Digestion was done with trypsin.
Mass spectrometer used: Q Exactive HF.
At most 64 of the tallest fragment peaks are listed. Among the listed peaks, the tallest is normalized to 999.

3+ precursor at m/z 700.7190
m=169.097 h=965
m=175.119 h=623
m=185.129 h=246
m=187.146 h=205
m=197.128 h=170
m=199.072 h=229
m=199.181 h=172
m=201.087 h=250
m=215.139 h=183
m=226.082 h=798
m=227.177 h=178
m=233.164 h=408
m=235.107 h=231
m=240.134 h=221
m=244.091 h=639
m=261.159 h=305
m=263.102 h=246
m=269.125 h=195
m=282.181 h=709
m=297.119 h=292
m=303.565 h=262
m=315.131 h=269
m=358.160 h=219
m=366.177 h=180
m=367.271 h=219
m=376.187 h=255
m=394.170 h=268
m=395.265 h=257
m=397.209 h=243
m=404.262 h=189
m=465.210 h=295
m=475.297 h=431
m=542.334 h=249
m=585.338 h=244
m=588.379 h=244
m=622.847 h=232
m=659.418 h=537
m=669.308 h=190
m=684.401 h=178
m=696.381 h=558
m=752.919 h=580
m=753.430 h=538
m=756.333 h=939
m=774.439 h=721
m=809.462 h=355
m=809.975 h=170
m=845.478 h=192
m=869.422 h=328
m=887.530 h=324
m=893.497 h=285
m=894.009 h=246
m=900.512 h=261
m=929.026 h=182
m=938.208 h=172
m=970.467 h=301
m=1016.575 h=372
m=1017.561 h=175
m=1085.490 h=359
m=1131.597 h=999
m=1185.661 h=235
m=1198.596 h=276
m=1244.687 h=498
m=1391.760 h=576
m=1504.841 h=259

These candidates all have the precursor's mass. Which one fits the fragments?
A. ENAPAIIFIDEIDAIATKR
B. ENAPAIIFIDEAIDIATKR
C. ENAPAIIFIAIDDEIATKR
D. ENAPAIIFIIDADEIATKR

A
Number of matched b and y ions: 20 for A, 18 for B, 16 for C and 16 for D.

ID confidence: firm, 99%
Annotated peaks: y10+ at 1131.60, int. AP at 169.10, b2-H2O+ at 226.08, y7+ at 774.44, int. PAI at 282.18, b2+ at 244.09, y1+ at 175.12, y13++ at 752.92, y12+ at 1391.76, y12++ at 696.38, y6+ at 659.42, y11+ at 1244.69, y4+ at 475.30, int. IF-CO at 233.16, y9+ at 1016.58, y14++ at 809.46, y8+ at 887.53, int. IF at 261.16, b5-H2O+ at 465.21, b3-H2O+ at 297.12, y16++ at 893.50, b3+ at 315.13, b4-H2O+ at 394.17, y13+ at 1504.84, int. PAII at 395.27, int. FID at 376.19, int. PAIIF at 542.33, int. AI at 185.13, y5+ at 588.38, y11++ at 622.85, int. APA at 240.13, int. IDE at 358.16, y3+ at 404.26, y17++ at 929.03, int. II at 227.18, int. II-CO at 199.18